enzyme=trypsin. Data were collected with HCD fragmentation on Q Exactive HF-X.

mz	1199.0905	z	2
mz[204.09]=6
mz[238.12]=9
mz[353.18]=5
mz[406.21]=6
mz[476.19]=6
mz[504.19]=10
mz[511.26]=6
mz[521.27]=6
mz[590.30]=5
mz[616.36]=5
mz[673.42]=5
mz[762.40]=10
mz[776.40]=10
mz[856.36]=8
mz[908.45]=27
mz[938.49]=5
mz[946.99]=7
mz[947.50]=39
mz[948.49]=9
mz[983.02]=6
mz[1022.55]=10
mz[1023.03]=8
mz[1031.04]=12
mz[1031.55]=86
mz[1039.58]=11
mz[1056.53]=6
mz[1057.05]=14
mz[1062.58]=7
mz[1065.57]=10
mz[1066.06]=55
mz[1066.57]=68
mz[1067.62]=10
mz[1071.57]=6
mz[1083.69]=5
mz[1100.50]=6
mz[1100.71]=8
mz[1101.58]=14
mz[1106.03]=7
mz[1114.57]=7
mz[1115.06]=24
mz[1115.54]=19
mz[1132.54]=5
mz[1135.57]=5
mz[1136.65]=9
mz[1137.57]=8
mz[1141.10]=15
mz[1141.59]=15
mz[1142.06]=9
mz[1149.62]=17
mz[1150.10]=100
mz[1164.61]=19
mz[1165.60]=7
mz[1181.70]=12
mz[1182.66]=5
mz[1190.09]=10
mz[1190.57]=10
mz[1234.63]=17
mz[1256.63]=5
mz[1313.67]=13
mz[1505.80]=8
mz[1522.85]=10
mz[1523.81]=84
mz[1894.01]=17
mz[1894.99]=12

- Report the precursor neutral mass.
  Applying (m/z − 1.00728) × 2 yields 2396.166 Da.

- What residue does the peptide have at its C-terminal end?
  Residue: arginine (R).

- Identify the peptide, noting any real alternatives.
  APS[Phospho]PAPSSVPLGSEK[Label:2H(4)]PSNVSQDR[Label:13C(6)] 99%

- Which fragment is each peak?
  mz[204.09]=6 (unassigned)
mz[238.12]=9 (b3-H3PO4)
mz[353.18]=5 (int(PAPS))
mz[406.21]=6 (b5-H3PO4)
mz[476.19]=6 (a5)
mz[504.19]=10 (b5)
mz[511.26]=6 (y4)
mz[521.27]=6 (unassigned)
mz[590.30]=5 (b7-H3PO4)
mz[616.36]=5 (int(PLGSEK[Label:2H(4)]))
mz[673.42]=5 (unassigned)
mz[762.40]=10 (y14(2+))
mz[776.40]=10 (b9-H3PO4)
mz[856.36]=8 (b9-H2O)
mz[908.45]=27 (y8)
mz[938.49]=5 (b20-H3PO4(2+))
mz[946.99]=7 (unassigned)
mz[947.50]=39 (y18(2+))
mz[948.49]=9 (unassigned)
mz[983.02]=6 (y19(2+))
mz[1022.55]=10 (y9-H2O)
mz[1023.03]=8 (y20-NH3(2+))
mz[1031.04]=12 (unassigned)
mz[1031.55]=86 (y20(2+))
mz[1039.58]=11 (unassigned)
mz[1056.53]=6 (unassigned)
mz[1057.05]=14 (unassigned)
mz[1062.58]=7 (unassigned)
mz[1065.57]=10 (unassigned)
mz[1066.06]=55 (y21-H3PO4(2+))
mz[1066.57]=68 (unassigned)
mz[1067.62]=10 (unassigned)
mz[1071.57]=6 (unassigned)
mz[1083.69]=5 (unassigned)
mz[1100.50]=6 (b22-NH3(2+))
mz[1100.71]=8 (unassigned)
mz[1101.58]=14 (unassigned)
mz[1106.03]=7 (y21-H2O(2+))
mz[1114.57]=7 (y22-H3PO4(2+))
mz[1115.06]=24 (y21(2+))
mz[1115.54]=19 (unassigned)
mz[1132.54]=5 (unassigned)
mz[1135.57]=5 (unassigned)
mz[1136.65]=9 (unassigned)
mz[1137.57]=8 (unassigned)
mz[1141.10]=15 (unassigned)
mz[1141.59]=15 (unassigned)
mz[1142.06]=9 (unassigned)
mz[1149.62]=17 (unassigned)
mz[1150.10]=100 (prec-H3PO4(2+))
mz[1164.61]=19 (unassigned)
mz[1165.60]=7 (unassigned)
mz[1181.70]=12 (unassigned)
mz[1182.66]=5 (unassigned)
mz[1190.09]=10 (prec-H2O(2+))
mz[1190.57]=10 (prec-NH3(2+))
mz[1234.63]=17 (unassigned)
mz[1256.63]=5 (y11)
mz[1313.67]=13 (y12)
mz[1505.80]=8 (y14-H2O)
mz[1522.85]=10 (unassigned)
mz[1523.81]=84 (y14)
mz[1894.01]=17 (y18)
mz[1894.99]=12 (unassigned)